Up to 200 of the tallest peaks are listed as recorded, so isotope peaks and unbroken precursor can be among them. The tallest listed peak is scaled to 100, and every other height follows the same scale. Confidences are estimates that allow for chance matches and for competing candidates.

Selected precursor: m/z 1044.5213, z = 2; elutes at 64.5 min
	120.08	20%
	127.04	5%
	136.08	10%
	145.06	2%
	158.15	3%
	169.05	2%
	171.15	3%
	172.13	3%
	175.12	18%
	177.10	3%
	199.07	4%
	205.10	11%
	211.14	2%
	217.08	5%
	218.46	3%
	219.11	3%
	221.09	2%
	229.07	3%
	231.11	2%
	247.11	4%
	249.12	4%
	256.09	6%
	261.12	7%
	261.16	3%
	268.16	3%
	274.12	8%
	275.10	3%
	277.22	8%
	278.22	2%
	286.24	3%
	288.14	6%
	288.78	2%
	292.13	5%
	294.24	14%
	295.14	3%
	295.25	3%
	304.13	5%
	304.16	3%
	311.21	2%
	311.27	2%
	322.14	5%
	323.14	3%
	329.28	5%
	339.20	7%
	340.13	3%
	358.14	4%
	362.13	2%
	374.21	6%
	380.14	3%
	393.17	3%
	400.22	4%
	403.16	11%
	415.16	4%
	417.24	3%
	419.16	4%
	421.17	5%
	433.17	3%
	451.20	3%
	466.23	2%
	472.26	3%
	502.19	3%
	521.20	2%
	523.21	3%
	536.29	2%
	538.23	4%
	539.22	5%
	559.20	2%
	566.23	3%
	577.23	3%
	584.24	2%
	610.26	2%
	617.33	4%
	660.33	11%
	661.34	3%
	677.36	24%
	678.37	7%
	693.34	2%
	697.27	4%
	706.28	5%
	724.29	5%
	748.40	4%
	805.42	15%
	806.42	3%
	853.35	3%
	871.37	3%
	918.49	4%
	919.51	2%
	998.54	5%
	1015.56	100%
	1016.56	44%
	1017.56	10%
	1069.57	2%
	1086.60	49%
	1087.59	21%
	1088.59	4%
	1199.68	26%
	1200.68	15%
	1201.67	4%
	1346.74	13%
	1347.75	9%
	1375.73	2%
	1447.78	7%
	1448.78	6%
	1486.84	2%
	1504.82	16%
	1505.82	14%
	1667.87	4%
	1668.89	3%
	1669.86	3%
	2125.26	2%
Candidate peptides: {"FGSEYGTFLAPLGAPYIER": "99%"}
Modifications: none; Chemical formula: C99H142N22O28; Intensity explained: 76%; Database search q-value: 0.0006; Measured neutral mass: 2087.028 Da; Order taken from the database: F1-G2, P15-Y16
Identified fragments:
y1	175.12
y2	304.16
y3	417.24
y5	677.36
y6	748.40
y7	805.42
y8	918.49
y9	1015.56
y10	1086.60
y11	1199.68
y12	1346.74
y13	1447.78
y14	1504.82
y15	1667.87
b2	205.10
b3	292.13
b4	421.17
b5	584.24
y3-NH3	400.22
y5-NH3	660.33
y9-NH3	998.54
y10-NH3	1069.57
b3-H2O	274.12
b4-H2O	403.16
b5-H2O	566.23
b7-H2O	724.29
b8-H2O	871.37
a2	177.10
a4	393.17
int GS	145.06
int SE-H2O	199.07
int PL	211.14
int SE	217.08
int YG	221.09
int TF-H2O	231.11
int TF	249.12
int PY	261.12
int PLG	268.16
int YGT-H2O	304.13
int YGT	322.14
int APLG	339.20
int SEY-H2O	362.13
int PYI	374.21
int SEY	380.14
Imm-F	120.08
Imm-Y	136.08
y5-NH3 isotope	661.34
y5 isotope	678.37
y7 isotope	806.42
y9 isotope	1016.56
y9 2nd isotope	1017.56
y10 isotope	1087.59
y11 isotope	1200.68
y12 isotope	1347.75
y13 isotope	1448.78
y14 isotope	1505.82

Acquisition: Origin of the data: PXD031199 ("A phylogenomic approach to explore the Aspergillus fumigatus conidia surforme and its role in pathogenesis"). Trypsin shaving of 1e9 conidia for 5 min at 37 C, filtered, acidified, dried; nanoLC (C18, 90 min gradient) on Q Exactive HF, Top15 DDA, positive mode. Sample details: material: conidial surface peptides (trypsin shaving); medium: potato dextrose agar. Proteins were subjected to digestion with trypsin. Acquisition was done on Q Exactive HF.